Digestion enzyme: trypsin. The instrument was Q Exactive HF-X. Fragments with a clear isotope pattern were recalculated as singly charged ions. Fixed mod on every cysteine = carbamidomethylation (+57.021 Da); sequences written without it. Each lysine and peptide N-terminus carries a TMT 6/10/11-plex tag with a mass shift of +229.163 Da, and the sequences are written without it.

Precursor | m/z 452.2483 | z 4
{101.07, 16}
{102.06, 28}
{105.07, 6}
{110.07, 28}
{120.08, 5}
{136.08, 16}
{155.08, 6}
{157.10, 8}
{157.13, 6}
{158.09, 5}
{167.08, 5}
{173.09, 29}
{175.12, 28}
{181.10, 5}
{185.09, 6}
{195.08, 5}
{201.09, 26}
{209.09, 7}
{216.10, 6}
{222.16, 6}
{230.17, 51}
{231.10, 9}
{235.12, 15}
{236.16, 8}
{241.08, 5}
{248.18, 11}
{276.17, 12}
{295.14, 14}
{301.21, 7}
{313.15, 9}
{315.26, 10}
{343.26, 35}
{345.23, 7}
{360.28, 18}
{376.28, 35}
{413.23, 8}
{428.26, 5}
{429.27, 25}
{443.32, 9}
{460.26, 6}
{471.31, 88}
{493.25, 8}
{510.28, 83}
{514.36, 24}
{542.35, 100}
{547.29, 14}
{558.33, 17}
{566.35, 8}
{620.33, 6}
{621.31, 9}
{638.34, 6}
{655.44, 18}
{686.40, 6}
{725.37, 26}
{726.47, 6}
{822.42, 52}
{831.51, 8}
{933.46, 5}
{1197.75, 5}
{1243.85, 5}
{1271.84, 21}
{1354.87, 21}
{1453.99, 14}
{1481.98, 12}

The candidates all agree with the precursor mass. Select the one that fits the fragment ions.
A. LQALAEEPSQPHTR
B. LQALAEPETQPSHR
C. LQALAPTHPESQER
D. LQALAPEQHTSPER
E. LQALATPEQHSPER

Answer: A, LQALAEEPSQPHTR. Matching the b and y ions to the spectrum gives 12 for A, 7 for B, 6 for C, 6 for D and 7 for E.

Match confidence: 99%
What each peak is: b3 at 542.35, b2 at 471.31, y4 at 510.28, y7 at 822.42, tag ion at 230.17, b1 at 343.26, internal AE-CO at 173.09, immonium H at 110.07, y1 at 175.12, immonium E at 102.06, internal AE at 201.09, y6 at 725.37, a3 at 514.36, b4 at 655.44, immonium Q at 101.07, internal PH at 235.12, internal PSQ-H2O at 295.14, y2 at 276.17, a1 at 315.26, a2 at 443.32, y5-NH3 at 621.31, internal PSQ at 313.15, y3 at 413.23, internal PS-CO at 157.10, y4-NH3 at 493.25, y5 at 638.34, internal PS at 185.09, y5-H2O at 620.33, internal SQ at 216.10, b5 at 726.47, y1-NH3 at 158.09, internal PS-H2O at 167.08, y8-H2O at 933.46